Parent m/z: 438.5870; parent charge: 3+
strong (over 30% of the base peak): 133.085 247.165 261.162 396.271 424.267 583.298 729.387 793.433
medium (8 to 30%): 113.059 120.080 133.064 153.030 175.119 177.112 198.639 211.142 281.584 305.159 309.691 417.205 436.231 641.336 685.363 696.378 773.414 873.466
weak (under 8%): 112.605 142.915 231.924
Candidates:
- GRPLPPLFNFR (confidence 99%)
Modifications: none
Calculated monoisotopic mass: 1312.7404 Da
Error: -1.0 ppm
Source protein: non-specific serine/threonine protein kinase (Os03g0841800, Q0DLX0)
Organism: Oryza sativa
Neutral mass: 1312.739 Da
Termini: one end was not made by the enzyme
Fragment annotation:
  120.080 F immonium
  175.119 y1
  211.142 internal PL
  261.162 b5++
  305.159 y2-NH3
  309.691 b6++
  396.271 a4
  424.267 b4
  436.231 y3
  583.298 y4
  696.378 y5
  793.433 y6
  873.466 y7-NH3

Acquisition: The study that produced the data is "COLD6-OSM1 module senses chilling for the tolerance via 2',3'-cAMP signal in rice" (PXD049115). This one is from Oryza sativa. Sample conditions: material: seedling; genotype: COLD6ind-GFP transgenic; treatment: chilling 4 °C; time: 1 h chilling, three-leaf stage; extract: anti-GFP co-immunoprecipitation. Digestion of the proteins employed trypsin. Which instrument and fragmentation? Orbitrap Fusion Lumos and HCD.